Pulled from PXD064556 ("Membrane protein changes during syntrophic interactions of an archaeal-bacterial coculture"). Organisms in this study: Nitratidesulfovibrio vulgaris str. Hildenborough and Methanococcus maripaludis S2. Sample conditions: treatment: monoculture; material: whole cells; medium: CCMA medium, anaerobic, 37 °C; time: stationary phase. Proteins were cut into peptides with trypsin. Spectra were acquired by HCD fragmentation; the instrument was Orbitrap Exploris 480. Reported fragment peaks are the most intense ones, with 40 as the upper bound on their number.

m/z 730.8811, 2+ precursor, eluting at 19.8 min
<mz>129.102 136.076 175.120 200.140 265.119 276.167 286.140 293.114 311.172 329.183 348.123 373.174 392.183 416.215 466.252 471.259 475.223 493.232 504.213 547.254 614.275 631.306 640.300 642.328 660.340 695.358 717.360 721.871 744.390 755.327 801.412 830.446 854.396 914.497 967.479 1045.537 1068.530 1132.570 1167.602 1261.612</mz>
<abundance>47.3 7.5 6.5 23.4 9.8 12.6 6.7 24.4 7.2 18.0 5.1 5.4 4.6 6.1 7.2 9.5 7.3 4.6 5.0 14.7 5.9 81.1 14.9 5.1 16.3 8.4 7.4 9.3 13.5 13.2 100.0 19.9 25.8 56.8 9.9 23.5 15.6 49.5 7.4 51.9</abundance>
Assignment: AKESMIGIPEETR
Assignment confidence: 99%
Molecular formula: C61H105N17O22S | Matched intensity: 71% | Bond coverage: 10 of 12 | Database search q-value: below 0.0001 | Order not shown by the fragments: P9-E11
Marked peaks:
mz,ion
175.12,y1
276.17,y2
631.31,y5
744.39,y6
801.41,y7
914.50,y8
1045.54,y9
1132.57,y10
1261.61,y11
695.36,y12++
200.14,b2
329.18,b3
416.22,b4
547.25,b5
660.34,b6
717.36,b7
830.45,b8
614.28,y5-NH3
311.17,b3-H2O
642.33,b6-H2O
721.87,parent-H2O++
348.12,int ESM